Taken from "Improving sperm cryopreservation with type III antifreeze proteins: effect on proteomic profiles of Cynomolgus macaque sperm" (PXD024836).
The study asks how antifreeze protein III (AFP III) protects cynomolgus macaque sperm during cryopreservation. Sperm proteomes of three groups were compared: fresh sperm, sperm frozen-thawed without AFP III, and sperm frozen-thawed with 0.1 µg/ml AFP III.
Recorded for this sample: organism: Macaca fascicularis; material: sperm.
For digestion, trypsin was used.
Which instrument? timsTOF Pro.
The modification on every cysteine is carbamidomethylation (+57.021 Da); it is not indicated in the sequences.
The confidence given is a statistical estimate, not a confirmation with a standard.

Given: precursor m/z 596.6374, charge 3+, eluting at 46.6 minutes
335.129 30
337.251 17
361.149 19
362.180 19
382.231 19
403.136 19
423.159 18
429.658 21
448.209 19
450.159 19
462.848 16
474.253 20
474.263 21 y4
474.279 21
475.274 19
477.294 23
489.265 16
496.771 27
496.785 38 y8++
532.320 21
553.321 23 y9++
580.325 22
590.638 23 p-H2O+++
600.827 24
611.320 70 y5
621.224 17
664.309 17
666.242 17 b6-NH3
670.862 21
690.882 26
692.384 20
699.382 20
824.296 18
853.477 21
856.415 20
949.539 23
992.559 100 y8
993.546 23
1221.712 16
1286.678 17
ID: SNFGYNIPLK[Carbamyl]HLADR
ID confidence: 35%
Close rivals: none of these [65%]
Observed mass: 1786.890 Da